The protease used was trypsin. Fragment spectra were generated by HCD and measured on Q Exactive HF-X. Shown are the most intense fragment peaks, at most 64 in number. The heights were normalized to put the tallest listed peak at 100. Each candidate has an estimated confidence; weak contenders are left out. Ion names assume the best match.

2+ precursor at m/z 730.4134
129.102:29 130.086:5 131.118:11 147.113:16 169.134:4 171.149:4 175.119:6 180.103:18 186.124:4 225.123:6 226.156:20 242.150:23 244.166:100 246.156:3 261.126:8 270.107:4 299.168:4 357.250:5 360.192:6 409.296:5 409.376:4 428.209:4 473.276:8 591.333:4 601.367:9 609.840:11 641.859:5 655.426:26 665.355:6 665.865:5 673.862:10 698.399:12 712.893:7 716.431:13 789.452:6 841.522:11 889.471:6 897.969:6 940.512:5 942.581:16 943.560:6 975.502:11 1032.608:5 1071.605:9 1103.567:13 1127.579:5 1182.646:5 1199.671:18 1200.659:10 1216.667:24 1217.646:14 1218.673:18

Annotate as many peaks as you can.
[(147.113, "y1"), (244.166, "y2"), (357.250, "y3"), (716.431, "y6"), (1032.608, "y9"), (1218.673, "y11"), (609.840, "y11^2"), (673.862, "y12^2"), (242.150, "b2"), (299.168, "b3"), (428.209, "b4"), (940.512, "b9"), (1103.567, "b10"), (1216.667, "b11"), (129.102, "y1-18"), (130.086, "y1-17"), (226.156, "y2-18"), (1200.659, "y11-18"), (665.355, "y12-17^2"), (225.123, "b2-17"), (360.192, "int. PVY"), (473.276, "int. PVYI")]

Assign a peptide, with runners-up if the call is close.
#1 LQGESTKPVYIPK (confidence 99%)

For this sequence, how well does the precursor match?
Theory gives m/z 730.4114; the error is then +2.7 ppm.